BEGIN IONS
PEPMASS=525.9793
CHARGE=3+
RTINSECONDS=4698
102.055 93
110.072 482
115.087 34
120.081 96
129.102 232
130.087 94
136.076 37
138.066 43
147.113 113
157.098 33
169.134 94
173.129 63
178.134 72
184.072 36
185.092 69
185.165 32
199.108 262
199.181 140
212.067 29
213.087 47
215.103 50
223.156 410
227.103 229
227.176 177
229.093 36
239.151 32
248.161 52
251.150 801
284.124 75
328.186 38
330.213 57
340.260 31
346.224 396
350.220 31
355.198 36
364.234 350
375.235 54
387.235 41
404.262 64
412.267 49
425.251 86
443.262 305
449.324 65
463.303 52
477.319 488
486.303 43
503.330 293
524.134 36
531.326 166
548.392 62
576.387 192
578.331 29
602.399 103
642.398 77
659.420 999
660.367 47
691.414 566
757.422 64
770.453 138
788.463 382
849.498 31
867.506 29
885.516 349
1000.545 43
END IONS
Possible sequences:
1) HLLLVDPEGVVRTK (0.99)
Molecular formula: C71H122N20O20
Calculated monoisotopic mass: 1574.9144 Da
Explained intensity: 87%
Bond coverage: 12 of 13
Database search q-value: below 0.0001
Residues whose order the peaks leave open: H1-L2
Fragment assignments: 659.420 y6 | 251.150 b2 | 691.414 b6 | 477.319 b4 | 110.072 imm. H | 223.156 a2 | 346.224 b3-H2O | 788.463 b7 | 364.234 b3 | 885.516 y8 | 443.262 y8++ | 503.330 y4 | 199.108 PE-CO internal | 129.102 y1-H2O | 227.103 PE internal | 576.387 b5 | 227.176 LL internal | 199.181 LL-CO internal | 770.453 b7-H2O | 147.113 y1 | 602.399 y5 | 130.087 y1-NH3 | 102.055 imm. E | 642.398 y6-NH3 | 284.124 PEG internal | 185.092 DP-CO internal | 449.324 a4 | 404.262 y3 | 548.392 a5 | 330.213 y6++ | 248.161 y2 | 215.103 VD internal | 412.267 GVVR internal | 213.087 DP internal | 1000.545 y9 | 486.303 y4-NH3 | 387.235 y3-NH3 | 328.186 LVD internal | 157.098 GV internal | 340.260 LLL internal | 867.506 y8-H2O

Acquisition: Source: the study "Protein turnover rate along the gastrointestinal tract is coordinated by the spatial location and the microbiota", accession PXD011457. Biological source: Mus musculus. Protease for the digest: trypsin. The spectra were recorded with HCD fragmentation.